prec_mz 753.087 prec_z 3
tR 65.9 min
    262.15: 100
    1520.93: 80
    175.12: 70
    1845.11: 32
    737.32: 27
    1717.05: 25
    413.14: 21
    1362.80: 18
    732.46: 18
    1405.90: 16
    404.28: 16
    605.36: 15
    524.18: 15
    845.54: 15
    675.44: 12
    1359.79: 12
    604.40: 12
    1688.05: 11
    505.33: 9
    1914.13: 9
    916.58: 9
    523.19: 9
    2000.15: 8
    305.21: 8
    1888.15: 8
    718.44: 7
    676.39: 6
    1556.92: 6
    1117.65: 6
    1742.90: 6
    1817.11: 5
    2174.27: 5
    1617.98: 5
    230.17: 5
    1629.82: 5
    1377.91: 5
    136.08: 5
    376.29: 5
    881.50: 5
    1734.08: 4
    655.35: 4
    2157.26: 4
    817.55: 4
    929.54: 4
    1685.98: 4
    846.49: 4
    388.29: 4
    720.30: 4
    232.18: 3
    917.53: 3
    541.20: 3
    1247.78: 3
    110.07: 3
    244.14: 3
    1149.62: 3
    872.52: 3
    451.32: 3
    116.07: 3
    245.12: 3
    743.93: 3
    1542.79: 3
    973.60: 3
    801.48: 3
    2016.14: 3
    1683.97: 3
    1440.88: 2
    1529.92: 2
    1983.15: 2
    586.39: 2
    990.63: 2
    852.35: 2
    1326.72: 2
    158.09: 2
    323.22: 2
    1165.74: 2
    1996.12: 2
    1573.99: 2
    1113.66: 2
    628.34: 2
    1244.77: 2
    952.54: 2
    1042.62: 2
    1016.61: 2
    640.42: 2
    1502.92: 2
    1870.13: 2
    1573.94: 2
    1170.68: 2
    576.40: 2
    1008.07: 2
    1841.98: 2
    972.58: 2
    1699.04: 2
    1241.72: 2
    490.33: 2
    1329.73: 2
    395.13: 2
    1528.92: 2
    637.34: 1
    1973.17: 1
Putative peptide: [TMTpro]-VTVAGLAGK[TMTpro]DPVQC[Trioxidation]SR
Certainty: 90%
Next best: none close
Chemical formula: C83[13C]14H167N23[15N]4O31S; Theoretical neutral mass: 2256.2393 Da; Share of listed intensity explained: 71%; Bonds covered: 15 of 15; From protein: Parkinson disease protein 7 homolog (Park7, O88767); Taxon: Rattus norvegicus; Measured neutral mass: 2256.239 Da; Order not shown by the fragments: none
Peak assignments:
175.12,y1
262.15,y2
413.14,y3
541.20,y4
737.32,y6
852.35,y7
404.28,b1
505.33,b2
604.40,b3
675.44,b4
732.46,b5
845.54,b6
916.58,b7
973.60,b8
1405.90,b9
1520.93,b10
1617.98,b11
1717.05,b12
1845.11,b13
1996.12,b14
158.09,y1-17
244.14,y2-18
245.12,y2-17
395.13,y3-18
523.19,y4-18
524.18,y4-17
720.30,y6-17
586.39,b3-18
1502.92,b10-18
1699.04,b12-18
376.29,a1
576.40,a3
817.55,a6
1377.91,a9
1817.11,a13
490.33,GK[TMTpro] internal
605.36,GK[TMTpro]D internal
676.39,AGK[TMTpro]D internal
305.21,whole tag

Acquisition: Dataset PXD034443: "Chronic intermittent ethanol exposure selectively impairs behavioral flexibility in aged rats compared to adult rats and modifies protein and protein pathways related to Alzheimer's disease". Derived from Rattus norvegicus. Recorded for this sample: material: hippocampus; time: aged (70 weeks old at start); tmt mix: ethanol gavage and water gavage rats; fraction: 11. The peptides result from digestion with trypsin. Spectra were acquired on Q Exactive HF.